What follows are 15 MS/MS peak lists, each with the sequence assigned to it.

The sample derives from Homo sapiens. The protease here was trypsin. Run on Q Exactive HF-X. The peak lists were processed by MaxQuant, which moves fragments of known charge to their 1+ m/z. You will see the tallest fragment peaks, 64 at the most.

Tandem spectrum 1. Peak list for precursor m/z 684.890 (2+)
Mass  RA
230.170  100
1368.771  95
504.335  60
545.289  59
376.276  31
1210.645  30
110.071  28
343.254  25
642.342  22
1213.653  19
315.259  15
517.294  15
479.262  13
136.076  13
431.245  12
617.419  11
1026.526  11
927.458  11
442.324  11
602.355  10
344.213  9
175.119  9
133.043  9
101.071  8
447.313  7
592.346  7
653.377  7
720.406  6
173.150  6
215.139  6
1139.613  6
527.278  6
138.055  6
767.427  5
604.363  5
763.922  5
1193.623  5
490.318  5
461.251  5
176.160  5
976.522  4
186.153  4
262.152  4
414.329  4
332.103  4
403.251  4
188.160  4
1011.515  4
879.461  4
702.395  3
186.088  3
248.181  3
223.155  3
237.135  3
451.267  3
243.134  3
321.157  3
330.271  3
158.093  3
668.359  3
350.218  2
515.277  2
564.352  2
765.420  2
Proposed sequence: [TMT6plex]-LVC[Carbamidomethyl]YNNK[TMT6plex]
Certainty: very high, 99%
Lower-ranked matches: none in contention
PTMs: a TMT 6/10/11-plex tag on the N-terminus, carbamidomethylation on C3 and a TMT 6/10/11-plex tag on K7
Share of listed intensity explained: 45%
Bonds covered: 6 of 6
Order not fixed by the main ion series: none
Assigned peaks: 133.043 -> Imm-C(cam), 136.076 -> Imm-Y, 230.170 -> intact tag, 315.259 -> a1, 343.254 -> b1, 376.276 -> y1, 414.329 -> a2, 442.324 -> b2, 490.318 -> y2, 602.355 -> b3, 604.363 -> y3, 765.420 -> b4, 767.427 -> y4, 879.461 -> b5, 927.458 -> y5, 1026.526 -> y6, 1368.771 -> p

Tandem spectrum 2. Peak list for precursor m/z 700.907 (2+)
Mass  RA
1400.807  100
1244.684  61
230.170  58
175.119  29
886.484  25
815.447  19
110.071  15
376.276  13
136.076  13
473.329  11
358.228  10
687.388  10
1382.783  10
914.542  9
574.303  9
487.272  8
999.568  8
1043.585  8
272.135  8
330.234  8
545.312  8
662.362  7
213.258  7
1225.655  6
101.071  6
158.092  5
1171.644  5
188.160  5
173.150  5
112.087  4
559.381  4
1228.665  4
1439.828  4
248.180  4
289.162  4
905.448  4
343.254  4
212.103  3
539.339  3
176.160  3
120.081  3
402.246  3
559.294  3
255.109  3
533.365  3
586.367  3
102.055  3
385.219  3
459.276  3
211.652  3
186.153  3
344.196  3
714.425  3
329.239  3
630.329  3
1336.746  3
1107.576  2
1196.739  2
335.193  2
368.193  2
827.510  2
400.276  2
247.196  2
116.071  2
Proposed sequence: [TMT6plex]-QESLQAILNR
Certainty: very high, 99%
Lower-ranked matches: none in contention
PTMs: a TMT 6/10/11-plex tag on the N-terminus
Share of listed intensity explained: 59%
Bonds covered: 9 of 9
Order not fixed by the main ion series: none
Assigned peaks: 101.071 -> Imm-Q, 102.055 -> Imm-E, 112.087 -> Imm-R-NH3, 158.092 -> y1-NH3, 175.119 -> y1, 230.170 -> intact tag, 272.135 -> y2-NH3, 289.162 -> y2, 330.234 -> a1, 358.228 -> b1, 385.219 -> y3-NH3, 402.246 -> y3, 459.276 -> a2, 487.272 -> b2, 574.303 -> b3, 586.367 -> y5, 687.388 -> b4, 714.425 -> y6, 815.447 -> b5, 827.510 -> y7, 886.484 -> b6, 914.542 -> y8, 999.568 -> b7, 1043.585 -> y9, 1400.807 -> p

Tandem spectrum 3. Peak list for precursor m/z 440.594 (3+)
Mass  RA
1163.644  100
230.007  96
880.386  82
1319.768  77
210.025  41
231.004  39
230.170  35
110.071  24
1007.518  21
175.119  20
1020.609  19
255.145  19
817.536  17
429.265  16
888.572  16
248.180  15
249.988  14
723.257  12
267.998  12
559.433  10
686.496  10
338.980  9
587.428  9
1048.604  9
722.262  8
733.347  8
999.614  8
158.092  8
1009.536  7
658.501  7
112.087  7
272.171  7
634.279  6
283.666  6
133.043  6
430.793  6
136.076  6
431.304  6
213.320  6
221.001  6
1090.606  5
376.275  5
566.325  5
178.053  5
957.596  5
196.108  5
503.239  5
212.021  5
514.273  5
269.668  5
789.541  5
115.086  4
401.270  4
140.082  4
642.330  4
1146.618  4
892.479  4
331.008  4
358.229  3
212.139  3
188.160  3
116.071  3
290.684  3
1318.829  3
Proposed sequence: [TMT6plex]-K[TMT6plex]VMAC[Carbamidomethyl]PR
Certainty: very high, 99%
Lower-ranked matches: none in contention
PTMs: a TMT 6/10/11-plex tag on the N-terminus, a TMT 6/10/11-plex tag on K1 and carbamidomethylation on C5
Share of listed intensity explained: 32%
Bonds covered: 6 of 6
Order not fixed by the main ion series: none
Assigned peaks: 112.087 -> Imm-R-NH3, 133.043 -> Imm-C(cam), 158.092 -> y1-NH3, 175.119 -> y1, 230.170 -> intact tag, 255.145 -> y2-NH3, 272.171 -> y2, 503.239 -> y4, 559.433 -> a1, 587.428 -> b1, 634.279 -> y5, 658.501 -> a2, 686.496 -> b2, 733.347 -> y6, 789.541 -> a3, 817.536 -> b3, 888.572 -> b4, 1020.609 -> a5, 1048.604 -> b5, 1319.768 -> p

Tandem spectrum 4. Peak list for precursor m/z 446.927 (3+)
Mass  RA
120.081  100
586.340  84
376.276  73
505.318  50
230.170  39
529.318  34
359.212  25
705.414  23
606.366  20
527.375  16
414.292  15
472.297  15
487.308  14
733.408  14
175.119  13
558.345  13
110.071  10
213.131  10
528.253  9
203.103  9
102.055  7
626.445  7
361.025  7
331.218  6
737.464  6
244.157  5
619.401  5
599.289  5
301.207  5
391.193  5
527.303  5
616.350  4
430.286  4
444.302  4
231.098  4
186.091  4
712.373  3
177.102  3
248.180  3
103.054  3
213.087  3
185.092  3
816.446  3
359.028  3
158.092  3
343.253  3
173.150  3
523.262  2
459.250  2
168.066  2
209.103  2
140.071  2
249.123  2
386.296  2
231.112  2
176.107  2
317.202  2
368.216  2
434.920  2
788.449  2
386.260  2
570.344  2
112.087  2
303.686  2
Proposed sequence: [TMT6plex]-ELGGFTEK[TMT6plex]
Certainty: very high, 99%
Lower-ranked matches: none in contention
PTMs: a TMT 6/10/11-plex tag on the N-terminus and a TMT 6/10/11-plex tag on K8
Share of listed intensity explained: 75%
Bonds covered: 7 of 7
Order not fixed by the main ion series: none
Assigned peaks: 102.055 -> Imm-E, 120.081 -> Imm-F, 203.103 -> int TE-CO, 213.087 -> int TE-H2O, 230.170 -> intact tag, 231.098 -> int TE, 231.112 -> int FT-H2O, 244.157 -> y2-H2O^2+, 249.123 -> int FT, 303.686 -> y3^2+, 331.218 -> a1, 359.212 -> b1, 368.216 -> y4-H2O^2+, 376.276 -> y1, 444.302 -> a2, 472.297 -> b2, 487.308 -> y2-H2O, 505.318 -> y2, 529.318 -> b3, 558.345 -> a4, 586.340 -> b4, 606.366 -> y3, 705.414 -> a5, 733.408 -> b5, 816.446 -> b6-H2O

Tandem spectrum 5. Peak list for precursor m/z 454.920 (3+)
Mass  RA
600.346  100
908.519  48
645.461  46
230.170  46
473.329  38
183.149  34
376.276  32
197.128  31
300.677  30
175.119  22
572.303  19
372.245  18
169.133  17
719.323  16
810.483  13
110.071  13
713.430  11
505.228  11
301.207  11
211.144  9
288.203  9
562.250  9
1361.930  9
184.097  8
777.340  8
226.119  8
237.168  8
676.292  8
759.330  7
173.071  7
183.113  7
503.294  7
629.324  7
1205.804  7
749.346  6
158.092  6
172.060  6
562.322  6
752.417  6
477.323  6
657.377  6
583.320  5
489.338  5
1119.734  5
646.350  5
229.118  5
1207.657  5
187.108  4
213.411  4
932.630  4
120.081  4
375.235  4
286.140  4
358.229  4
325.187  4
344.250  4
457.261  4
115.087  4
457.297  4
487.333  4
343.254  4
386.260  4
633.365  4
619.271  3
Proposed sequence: [TMT6plex]-GC[Carbamidomethyl]DGGTIPK[TMT6plex]
Certainty: high, 90%
Lower-ranked matches: none in contention
PTMs: a TMT 6/10/11-plex tag on the N-terminus, carbamidomethylation on C2 and a TMT 6/10/11-plex tag on K9
Share of listed intensity explained: 20%
Bonds covered: 6 of 8
Order not fixed by the main ion series: G1-D3
Assigned peaks: 230.170 -> intact tag, 237.168 -> y2^2+, 376.276 -> y1, 473.329 -> y2, 562.250 -> b3, 619.271 -> b4, 676.292 -> b5, 749.346 -> a6, 759.330 -> b6-H2O, 777.340 -> b6

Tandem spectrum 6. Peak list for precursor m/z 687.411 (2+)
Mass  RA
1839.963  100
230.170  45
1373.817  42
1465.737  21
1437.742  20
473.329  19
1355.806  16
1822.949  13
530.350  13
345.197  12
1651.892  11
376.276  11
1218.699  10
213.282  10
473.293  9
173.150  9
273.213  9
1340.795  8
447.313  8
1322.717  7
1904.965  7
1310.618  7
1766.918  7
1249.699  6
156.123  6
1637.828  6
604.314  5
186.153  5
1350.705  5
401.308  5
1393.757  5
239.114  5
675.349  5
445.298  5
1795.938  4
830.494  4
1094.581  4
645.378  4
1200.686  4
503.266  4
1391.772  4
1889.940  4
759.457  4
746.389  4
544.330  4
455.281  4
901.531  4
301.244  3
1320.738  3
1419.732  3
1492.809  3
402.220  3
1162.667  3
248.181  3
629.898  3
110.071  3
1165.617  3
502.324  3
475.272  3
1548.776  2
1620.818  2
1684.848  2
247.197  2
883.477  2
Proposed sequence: [TMT6plex]-AATAATQGPK[TMT6plex]
Certainty: very high, 99%
Lower-ranked matches: none in contention
PTMs: a TMT 6/10/11-plex tag on the N-terminus and a TMT 6/10/11-plex tag on K10
Share of listed intensity explained: 31%
Bonds covered: 6 of 9
Order not fixed by the main ion series: A1-T3, T6-Q7
Assigned peaks: 230.170 -> intact tag, 273.213 -> a1, 376.276 -> y1, 445.298 -> a3, 455.281 -> b3-H2O, 473.293 -> b3, 473.329 -> y2, 530.350 -> y3, 544.330 -> b4, 759.457 -> y5, 830.494 -> y6, 883.477 -> b8-H2O, 901.531 -> y7, 1373.817 -> p

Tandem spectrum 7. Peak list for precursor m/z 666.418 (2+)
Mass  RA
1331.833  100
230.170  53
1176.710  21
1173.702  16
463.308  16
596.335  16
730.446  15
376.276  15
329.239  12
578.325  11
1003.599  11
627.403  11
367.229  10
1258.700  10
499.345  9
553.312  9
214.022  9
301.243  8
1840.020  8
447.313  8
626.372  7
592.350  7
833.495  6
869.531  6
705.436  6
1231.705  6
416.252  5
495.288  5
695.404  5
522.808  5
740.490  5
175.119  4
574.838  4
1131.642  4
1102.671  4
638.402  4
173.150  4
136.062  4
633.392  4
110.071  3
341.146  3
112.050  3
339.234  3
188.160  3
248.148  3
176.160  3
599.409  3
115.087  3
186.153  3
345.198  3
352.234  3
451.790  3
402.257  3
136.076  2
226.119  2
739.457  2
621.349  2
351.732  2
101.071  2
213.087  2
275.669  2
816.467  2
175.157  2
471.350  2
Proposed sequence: [Acetyl]-VK[TMT6plex]QIESK[TMT6plex]
Certainty: very high, 99%
Lower-ranked matches: none in contention
PTMs: acetylation on the N-terminus, a TMT 6/10/11-plex tag on K2 and a TMT 6/10/11-plex tag on K7
Share of listed intensity explained: 46%
Bonds covered: 5 of 6
Order not fixed by the main ion series: V1-K2
Assigned peaks: 101.071 -> Imm-Q, 230.170 -> intact tag, 376.276 -> y1, 463.308 -> y2, 471.350 -> a2, 499.345 -> b2, 592.350 -> y3, 599.409 -> a3, 627.403 -> b3, 705.436 -> y4, 740.490 -> b4, 816.467 -> y5-NH3, 833.495 -> y5, 869.531 -> b5, 1331.833 -> p

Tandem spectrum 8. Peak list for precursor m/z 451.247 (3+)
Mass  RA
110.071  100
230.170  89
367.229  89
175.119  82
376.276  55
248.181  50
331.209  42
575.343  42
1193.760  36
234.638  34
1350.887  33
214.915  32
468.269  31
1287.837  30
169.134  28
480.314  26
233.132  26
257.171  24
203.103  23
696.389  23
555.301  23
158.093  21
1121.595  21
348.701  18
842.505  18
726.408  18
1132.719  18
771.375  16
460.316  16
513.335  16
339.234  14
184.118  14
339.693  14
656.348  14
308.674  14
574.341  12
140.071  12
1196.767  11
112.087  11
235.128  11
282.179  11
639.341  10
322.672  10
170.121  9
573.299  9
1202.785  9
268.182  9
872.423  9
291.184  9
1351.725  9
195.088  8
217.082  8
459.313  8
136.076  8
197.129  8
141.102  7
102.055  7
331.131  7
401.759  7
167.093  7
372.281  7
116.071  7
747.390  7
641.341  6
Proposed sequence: [TMT6plex]-HLTDTSHGVR
Certainty: very high, 99%
Lower-ranked matches: none in contention
PTMs: a TMT 6/10/11-plex tag on the N-terminus
Share of listed intensity explained: 52%
Bonds covered: 8 of 9
Order not fixed by the main ion series: G8-V9
Assigned peaks: 110.071 -> Imm-H, 112.087 -> Imm-R-NH3, 158.093 -> y1-NH3, 167.093 -> int HG-CO, 175.119 -> y1, 184.118 -> b1^2+, 195.088 -> int HG, 217.082 -> int TD, 230.170 -> intact tag, 234.638 -> y4^2+, 282.179 -> b3-H2O^2+, 291.184 -> b3^2+, 331.209 -> y3, 339.234 -> a1, 339.693 -> b4-H2O^2+, 348.701 -> b4^2+, 367.229 -> b1, 468.269 -> y4, 480.314 -> b2, 555.301 -> y5, 656.348 -> y6, 696.389 -> b4, 771.375 -> y7, 872.423 -> y8, 1351.725 -> p

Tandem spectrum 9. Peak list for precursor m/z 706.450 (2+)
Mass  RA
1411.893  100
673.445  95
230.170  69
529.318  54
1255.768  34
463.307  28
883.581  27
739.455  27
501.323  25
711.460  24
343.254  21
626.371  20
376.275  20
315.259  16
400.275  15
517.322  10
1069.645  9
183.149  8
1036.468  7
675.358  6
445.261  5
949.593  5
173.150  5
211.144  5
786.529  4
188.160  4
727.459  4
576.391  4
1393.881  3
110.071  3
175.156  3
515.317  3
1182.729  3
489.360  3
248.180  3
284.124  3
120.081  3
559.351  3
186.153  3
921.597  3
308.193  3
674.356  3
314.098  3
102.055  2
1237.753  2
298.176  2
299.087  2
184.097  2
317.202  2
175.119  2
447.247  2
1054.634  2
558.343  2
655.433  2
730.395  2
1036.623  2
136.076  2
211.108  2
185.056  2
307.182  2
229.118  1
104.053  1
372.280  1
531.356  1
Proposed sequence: [TMT6plex]-LGEPIPISK[TMT6plex]
Certainty: very high, 99%
Lower-ranked matches: none in contention
PTMs: a TMT 6/10/11-plex tag on the N-terminus and a TMT 6/10/11-plex tag on K9
Share of listed intensity explained: 81%
Bonds covered: 8 of 8
Order not fixed by the main ion series: none
Assigned peaks: 102.055 -> Imm-E, 183.149 -> int PI-CO, 211.144 -> int PI, 230.170 -> intact tag, 284.124 -> int GEP, 298.176 -> int PIS, 315.259 -> a1, 343.254 -> b1, 372.280 -> a2, 376.275 -> y1, 400.275 -> b2, 463.307 -> y2, 501.323 -> a3, 529.318 -> b3, 576.391 -> y3, 626.371 -> b4, 655.433 -> y4-H2O, 673.445 -> y4, 711.460 -> a5, 739.455 -> b5, 786.529 -> y5, 883.581 -> y6, 921.597 -> a7, 949.593 -> b7, 1036.623 -> b8, 1069.645 -> y8, 1411.893 -> p

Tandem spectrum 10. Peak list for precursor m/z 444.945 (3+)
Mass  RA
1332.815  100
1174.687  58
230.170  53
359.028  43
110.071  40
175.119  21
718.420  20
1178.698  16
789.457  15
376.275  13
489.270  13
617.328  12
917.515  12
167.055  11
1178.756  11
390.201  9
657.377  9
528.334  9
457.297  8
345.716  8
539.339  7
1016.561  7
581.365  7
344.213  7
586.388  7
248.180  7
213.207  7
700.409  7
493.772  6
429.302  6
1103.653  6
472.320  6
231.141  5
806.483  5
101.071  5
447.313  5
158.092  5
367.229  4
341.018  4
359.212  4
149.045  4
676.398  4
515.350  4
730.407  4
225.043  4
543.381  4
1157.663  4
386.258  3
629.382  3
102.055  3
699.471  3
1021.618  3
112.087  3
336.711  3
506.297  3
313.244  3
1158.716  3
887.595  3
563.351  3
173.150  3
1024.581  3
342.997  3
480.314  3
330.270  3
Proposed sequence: [TMT6plex]-C[Carbamidomethyl]VQIAK[TMT6plex]R
Certainty: high, 90%
Lower-ranked matches: none in contention
PTMs: a TMT 6/10/11-plex tag on the N-terminus, carbamidomethylation on C1 and a TMT 6/10/11-plex tag on K6
Share of listed intensity explained: 37%
Bonds covered: 5 of 6
Order not fixed by the main ion series: A5-K6
Assigned peaks: 101.071 -> Imm-Q, 112.087 -> Imm-R-NH3, 158.092 -> y1-NH3, 175.119 -> y1, 230.170 -> intact tag, 390.201 -> b1, 472.320 -> y6^2+, 489.270 -> b2, 515.350 -> y2-NH3, 586.388 -> y3-NH3, 617.328 -> b3, 699.471 -> y4-NH3, 730.407 -> b4, 1158.716 -> b6, 1332.815 -> p

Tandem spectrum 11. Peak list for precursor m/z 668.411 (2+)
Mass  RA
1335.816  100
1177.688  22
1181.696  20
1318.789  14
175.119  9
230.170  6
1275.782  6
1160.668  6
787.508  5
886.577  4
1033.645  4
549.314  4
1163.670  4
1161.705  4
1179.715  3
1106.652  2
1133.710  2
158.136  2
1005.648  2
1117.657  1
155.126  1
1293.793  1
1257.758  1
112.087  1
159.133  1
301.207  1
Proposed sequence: [TMT6plex]-AK[TMT6plex]EVFQR
Certainty: high, 90%
Lower-ranked matches: none in contention
PTMs: a TMT 6/10/11-plex tag on the N-terminus and a TMT 6/10/11-plex tag on K2
Share of listed intensity explained: 63%
Bonds covered: 5 of 6
Order not fixed by the main ion series: K2-E3
Assigned peaks: 112.087 -> Imm-R-NH3, 175.119 -> y1, 230.170 -> intact tag, 301.207 -> b1, 549.314 -> y4, 787.508 -> b3, 886.577 -> b4, 1005.648 -> a5, 1033.645 -> b5, 1133.710 -> a6, 1161.705 -> b6, 1335.816 -> p

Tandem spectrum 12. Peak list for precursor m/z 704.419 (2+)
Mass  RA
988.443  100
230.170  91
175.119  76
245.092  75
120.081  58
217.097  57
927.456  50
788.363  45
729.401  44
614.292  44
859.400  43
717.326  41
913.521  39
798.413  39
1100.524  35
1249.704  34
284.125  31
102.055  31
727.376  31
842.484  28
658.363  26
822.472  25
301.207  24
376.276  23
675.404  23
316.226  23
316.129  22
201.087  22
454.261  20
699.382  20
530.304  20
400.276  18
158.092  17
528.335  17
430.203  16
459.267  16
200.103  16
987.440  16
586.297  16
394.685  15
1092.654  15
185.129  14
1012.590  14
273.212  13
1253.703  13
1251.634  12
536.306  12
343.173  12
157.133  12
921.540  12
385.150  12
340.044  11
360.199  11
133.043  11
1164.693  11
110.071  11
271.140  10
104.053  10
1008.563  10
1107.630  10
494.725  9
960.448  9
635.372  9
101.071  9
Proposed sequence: [TMT6plex]-AVQFFVQALR
Certainty: very high, 99%
Lower-ranked matches: none in contention
PTMs: a TMT 6/10/11-plex tag on the N-terminus
Share of listed intensity explained: 24%
Bonds covered: 7 of 9
Order not fixed by the main ion series: Q7-L9
Assigned peaks: 101.071 -> Imm-Q, 120.081 -> Imm-F, 158.092 -> y1-NH3, 175.119 -> y1, 230.170 -> intact tag, 273.212 -> a1, 301.207 -> b1, 400.276 -> b2, 528.335 -> b3, 675.404 -> b4, 822.472 -> b5, 921.540 -> b6, 1008.563 -> y8, 1107.630 -> y9

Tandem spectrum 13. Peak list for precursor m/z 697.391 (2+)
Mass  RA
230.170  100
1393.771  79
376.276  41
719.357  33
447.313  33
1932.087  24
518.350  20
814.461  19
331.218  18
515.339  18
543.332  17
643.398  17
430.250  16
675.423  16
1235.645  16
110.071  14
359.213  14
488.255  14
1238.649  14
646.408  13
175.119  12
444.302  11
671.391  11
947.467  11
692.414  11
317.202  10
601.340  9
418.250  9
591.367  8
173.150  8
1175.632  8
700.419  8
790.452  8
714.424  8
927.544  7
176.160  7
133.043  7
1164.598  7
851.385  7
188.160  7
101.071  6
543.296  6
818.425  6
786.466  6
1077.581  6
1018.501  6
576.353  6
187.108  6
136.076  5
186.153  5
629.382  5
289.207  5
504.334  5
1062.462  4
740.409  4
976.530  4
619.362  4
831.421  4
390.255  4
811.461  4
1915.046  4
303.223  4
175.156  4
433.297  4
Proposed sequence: [TMT6plex]-STWDVEAK[TMT6plex]
Certainty: very high, 99%
Lower-ranked matches: none in contention
PTMs: a TMT 6/10/11-plex tag on the N-terminus and a TMT 6/10/11-plex tag on K8
Share of listed intensity explained: 45%
Bonds covered: 7 of 7
Order not fixed by the main ion series: none
Assigned peaks: 230.170 -> intact tag, 289.207 -> a1, 317.202 -> b1, 376.276 -> y1, 390.255 -> a2, 418.250 -> b2, 447.313 -> y2, 576.353 -> y3, 675.423 -> y4, 719.357 -> b4, 790.452 -> y5, 818.425 -> b5, 947.467 -> b6, 976.530 -> y6, 1018.501 -> b7, 1077.581 -> y7, 1393.771 -> p

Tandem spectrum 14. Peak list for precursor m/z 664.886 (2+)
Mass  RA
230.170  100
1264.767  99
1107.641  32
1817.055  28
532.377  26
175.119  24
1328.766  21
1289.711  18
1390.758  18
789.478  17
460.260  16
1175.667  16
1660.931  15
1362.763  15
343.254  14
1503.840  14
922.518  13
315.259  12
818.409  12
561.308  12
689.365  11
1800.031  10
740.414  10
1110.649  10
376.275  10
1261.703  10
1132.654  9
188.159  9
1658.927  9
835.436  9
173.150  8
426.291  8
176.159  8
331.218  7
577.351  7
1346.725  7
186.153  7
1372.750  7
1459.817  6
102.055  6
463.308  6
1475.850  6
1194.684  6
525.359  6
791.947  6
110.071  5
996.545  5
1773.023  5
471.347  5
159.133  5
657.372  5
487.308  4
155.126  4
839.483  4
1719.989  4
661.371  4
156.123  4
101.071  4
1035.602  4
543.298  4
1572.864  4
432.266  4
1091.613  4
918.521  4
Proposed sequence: [TMT6plex]-LM[Oxidation]VYNSK[TMT6plex]
Certainty: high, 90%
Lower-ranked matches: none in contention
PTMs: a TMT 6/10/11-plex tag on the N-terminus, oxidation on M2 and a TMT 6/10/11-plex tag on K7
Share of listed intensity explained: 26%
Bonds covered: 6 of 6
Order not fixed by the main ion series: none
Assigned peaks: 230.170 -> intact tag, 315.259 -> a1, 343.254 -> b1, 376.275 -> y1, 426.291 -> b2-CH4SO, 463.308 -> y2, 525.359 -> b3-CH4SO, 577.351 -> y3, 740.414 -> y4, 839.483 -> y5, 922.518 -> y6-CH4SO, 1328.766 -> p

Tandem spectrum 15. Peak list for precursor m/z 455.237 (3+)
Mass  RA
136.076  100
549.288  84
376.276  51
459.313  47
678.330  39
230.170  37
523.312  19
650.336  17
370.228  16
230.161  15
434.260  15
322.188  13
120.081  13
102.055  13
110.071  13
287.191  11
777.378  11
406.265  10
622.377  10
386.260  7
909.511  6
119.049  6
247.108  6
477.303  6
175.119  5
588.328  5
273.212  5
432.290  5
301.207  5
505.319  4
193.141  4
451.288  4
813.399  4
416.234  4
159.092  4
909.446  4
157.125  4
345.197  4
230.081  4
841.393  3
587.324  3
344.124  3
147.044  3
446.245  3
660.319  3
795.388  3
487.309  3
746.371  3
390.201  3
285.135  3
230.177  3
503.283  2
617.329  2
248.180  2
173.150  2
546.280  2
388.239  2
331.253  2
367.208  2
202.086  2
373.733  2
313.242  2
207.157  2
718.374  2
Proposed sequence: [TMT6plex]-GFDEYM[Oxidation]K[TMT6plex]
Certainty: very high, 99%
Lower-ranked matches: none in contention
PTMs: a TMT 6/10/11-plex tag on the N-terminus, oxidation on M6 and a TMT 6/10/11-plex tag on K7
Share of listed intensity explained: 69%
Bonds covered: 6 of 6
Order not fixed by the main ion series: none
Assigned peaks: 102.055 -> Imm-E, 120.081 -> Imm-F, 136.076 -> Imm-Y, 230.170 -> intact tag, 287.191 -> b1, 376.276 -> y1, 406.265 -> a2, 434.260 -> b2, 459.313 -> y2-CH4SO, 523.312 -> y2, 549.288 -> b3, 622.377 -> y3-CH4SO, 650.336 -> a4, 660.319 -> b4-H2O, 678.330 -> b4, 813.399 -> a5, 841.393 -> b5